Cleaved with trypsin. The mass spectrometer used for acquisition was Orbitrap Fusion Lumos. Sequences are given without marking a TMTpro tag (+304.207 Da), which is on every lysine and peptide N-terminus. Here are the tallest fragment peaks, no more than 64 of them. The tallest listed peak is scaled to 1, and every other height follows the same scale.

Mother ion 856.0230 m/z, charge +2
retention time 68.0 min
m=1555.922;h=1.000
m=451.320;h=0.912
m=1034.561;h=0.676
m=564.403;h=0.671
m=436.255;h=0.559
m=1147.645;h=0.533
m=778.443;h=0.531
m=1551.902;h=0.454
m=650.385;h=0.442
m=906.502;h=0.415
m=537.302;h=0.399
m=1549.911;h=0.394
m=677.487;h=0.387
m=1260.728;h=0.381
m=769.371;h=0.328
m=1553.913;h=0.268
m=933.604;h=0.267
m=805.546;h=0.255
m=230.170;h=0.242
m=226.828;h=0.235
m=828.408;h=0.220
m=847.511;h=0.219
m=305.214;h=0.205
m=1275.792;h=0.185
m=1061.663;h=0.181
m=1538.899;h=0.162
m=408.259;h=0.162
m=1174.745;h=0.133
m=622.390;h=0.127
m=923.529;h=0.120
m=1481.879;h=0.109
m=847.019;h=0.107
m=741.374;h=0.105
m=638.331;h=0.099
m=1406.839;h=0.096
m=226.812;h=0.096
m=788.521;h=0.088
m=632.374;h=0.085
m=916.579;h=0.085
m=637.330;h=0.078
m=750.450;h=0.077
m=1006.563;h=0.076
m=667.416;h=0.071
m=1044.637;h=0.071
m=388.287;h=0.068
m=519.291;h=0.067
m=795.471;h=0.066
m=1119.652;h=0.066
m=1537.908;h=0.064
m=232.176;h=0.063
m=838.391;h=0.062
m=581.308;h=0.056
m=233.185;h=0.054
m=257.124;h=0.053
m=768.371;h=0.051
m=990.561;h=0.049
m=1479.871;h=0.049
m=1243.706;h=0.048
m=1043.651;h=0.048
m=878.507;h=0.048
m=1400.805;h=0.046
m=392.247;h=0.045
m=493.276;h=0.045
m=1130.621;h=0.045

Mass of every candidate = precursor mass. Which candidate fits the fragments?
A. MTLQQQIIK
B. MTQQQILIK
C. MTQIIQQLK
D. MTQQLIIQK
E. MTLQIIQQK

The answer is A. How many b and y ions match? 16 for A, 10 for B, 10 for C, 8 for D and 10 for E.

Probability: 0.99
Peaks accounted for:
| m/z | ion |
|---|---|
| 257.124 | QQ internal |
| 305.214 | cleaved tag |
| 408.259 | a1 |
| 436.255 | b1 |
| 451.320 | y1 |
| 519.291 | b2-H2O |
| 537.302 | b2 |
| 564.403 | y2 |
| 622.390 | a3 |
| 632.374 | b3-H2O |
| 650.385 | b3 |
| 677.487 | y3 |
| 750.450 | a4 |
| 778.443 | b4 |
| 788.521 | y4-NH3 |
| 805.546 | y4 |
| 847.019 | parent-H2O++ |
| 847.511 | parent-NH3++ |
| 878.507 | a5 |
| 906.502 | b5 |
| 916.579 | y5-NH3 |
| 933.604 | y5 |
| 1006.563 | a6 |
| 1034.561 | b6 |
| 1044.637 | y6-NH3 |
| 1061.663 | y6 |
| 1119.652 | a7 |
| 1130.621 | b7-NH3 |
| 1147.645 | b7 |
| 1174.745 | y7 |
| 1243.706 | b8-NH3 |
| 1260.728 | b8 |
| 1275.792 | y8 |